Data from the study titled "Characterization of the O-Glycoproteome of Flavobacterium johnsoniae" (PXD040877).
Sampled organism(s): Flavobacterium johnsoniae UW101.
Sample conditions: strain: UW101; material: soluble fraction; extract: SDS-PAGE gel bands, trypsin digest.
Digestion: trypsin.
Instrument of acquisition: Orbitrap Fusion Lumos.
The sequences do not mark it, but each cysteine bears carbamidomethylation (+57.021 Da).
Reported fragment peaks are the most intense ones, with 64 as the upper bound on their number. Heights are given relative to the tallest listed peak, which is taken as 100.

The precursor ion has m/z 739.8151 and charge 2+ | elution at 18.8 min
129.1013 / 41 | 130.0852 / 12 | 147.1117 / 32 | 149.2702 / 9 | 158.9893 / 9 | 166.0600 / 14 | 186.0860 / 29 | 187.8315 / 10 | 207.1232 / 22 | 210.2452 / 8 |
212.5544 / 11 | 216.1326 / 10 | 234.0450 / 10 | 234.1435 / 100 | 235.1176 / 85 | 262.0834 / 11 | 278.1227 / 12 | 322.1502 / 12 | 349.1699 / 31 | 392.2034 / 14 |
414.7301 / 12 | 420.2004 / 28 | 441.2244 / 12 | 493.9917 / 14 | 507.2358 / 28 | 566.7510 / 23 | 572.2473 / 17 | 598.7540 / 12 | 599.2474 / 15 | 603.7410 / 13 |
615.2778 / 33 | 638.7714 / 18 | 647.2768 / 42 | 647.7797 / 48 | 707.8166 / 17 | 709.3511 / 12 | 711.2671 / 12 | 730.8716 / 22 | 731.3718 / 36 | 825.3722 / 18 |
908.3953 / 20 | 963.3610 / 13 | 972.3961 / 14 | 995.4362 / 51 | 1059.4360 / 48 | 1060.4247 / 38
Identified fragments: [(147.11, "y1 +K"), (234.14, "y2 +S"), (349.17, "y3 +D"), (825.37, "y8"), (598.75, "y11++ +HSM[+15.9949]"), (647.28, "y12++ +P"), (186.09, "b2 +AN"), (420.20, "b4 +PH"), (507.24, "b5 +S"), (972.40, "b9"), (1059.44, "b10 +S"), (129.10, "y1-H2O"), (130.09, "y1-NH3"), (216.13, "y2-H2O"), (995.44, "y10-CH4SO"), (566.75, "y11-CH4SO++"), (615.28, "y12-CH4SO++"), (638.77, "y12-NH3++"), (908.40, "b9-CH4SO"), (392.20, "a4"), (707.82, "parent-CH4SO++"), (322.15, "internal-PHS"), (647.78, "y12++ 13C")]
Rank 1: ANPHSM[+15.9949]GAW[+3.9949]SADSK (85%)
PTMs: oxidation on M6 and oxidation to kynurenine on W9 | Elemental formula: C60H91N19O23S | Calculated mass: 1477.6256 Da | Error: -6.7 ppm | Intensity explained: 62% | Taxon: Flavobacterium johnsoniae | Neutral mass: 1477.616 Da | Residues the ladder does not order: A1-N2, G7-W9